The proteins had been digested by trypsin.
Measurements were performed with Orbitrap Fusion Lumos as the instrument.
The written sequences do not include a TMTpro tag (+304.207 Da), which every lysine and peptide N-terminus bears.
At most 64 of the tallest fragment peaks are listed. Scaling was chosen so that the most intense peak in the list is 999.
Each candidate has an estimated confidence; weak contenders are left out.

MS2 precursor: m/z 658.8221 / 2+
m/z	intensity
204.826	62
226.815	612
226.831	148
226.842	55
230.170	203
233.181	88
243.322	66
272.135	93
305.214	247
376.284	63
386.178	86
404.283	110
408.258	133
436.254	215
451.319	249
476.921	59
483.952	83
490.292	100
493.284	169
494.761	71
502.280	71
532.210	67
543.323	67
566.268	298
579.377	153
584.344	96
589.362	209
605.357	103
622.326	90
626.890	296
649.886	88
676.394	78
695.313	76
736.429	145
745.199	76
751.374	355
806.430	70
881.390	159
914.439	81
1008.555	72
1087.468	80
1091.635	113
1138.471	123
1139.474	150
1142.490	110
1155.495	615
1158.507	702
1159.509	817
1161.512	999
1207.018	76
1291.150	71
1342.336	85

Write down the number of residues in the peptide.
7 residues long.

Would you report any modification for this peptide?
None.

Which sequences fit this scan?
- MWEYNNR - 99%

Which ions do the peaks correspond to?
566.268  y4
695.313  y5
881.390  y6
436.254  b1
751.374  b3
914.439  b4
272.135  y2-17
386.178  y3-17
408.258  a1
305.214  intact tag

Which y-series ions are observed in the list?
y4, y5 and y6.